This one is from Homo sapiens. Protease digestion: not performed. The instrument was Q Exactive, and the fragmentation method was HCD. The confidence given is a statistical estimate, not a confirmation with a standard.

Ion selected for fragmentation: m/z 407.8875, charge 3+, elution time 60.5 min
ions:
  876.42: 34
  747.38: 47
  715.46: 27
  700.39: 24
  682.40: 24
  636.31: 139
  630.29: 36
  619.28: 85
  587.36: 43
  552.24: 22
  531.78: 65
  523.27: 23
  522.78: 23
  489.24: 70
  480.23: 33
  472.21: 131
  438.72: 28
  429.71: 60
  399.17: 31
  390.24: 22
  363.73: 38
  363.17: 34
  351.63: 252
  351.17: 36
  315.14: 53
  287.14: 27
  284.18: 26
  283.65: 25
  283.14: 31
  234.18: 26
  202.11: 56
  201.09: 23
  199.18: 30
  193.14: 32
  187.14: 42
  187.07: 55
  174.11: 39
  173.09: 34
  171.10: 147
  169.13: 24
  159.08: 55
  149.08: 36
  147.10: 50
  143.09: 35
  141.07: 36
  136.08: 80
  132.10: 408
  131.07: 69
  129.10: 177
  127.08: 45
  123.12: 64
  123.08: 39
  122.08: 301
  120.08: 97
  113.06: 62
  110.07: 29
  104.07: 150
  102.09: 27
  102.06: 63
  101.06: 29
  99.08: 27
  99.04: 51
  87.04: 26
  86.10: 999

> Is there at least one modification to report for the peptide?
No, there is none to report.

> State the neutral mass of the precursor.
By the relation M = (m/z − 1.00728) × 3, M is 1220.641 Da.

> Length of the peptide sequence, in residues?
Residue count: 10.

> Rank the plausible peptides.
READFKETLL (99%)

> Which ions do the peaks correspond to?
86.10  imm(L/I)
102.06  imm(E)
120.08  imm(F)
132.10  y1
159.08  int AD-CO
173.09  int EA-CO
187.07  int AD
201.09  int EA
429.71  b7-H2O(2+)
438.72  b7(2+)
472.21  b4
480.23  b8-H2O(2+)
489.24  b8(2+)
619.28  b5
747.38  b6
876.42  b7

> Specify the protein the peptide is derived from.
Kinesin-like protein KIF20B (KIF20B, Q96Q89), residues 616 to 625.

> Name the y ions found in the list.
y1.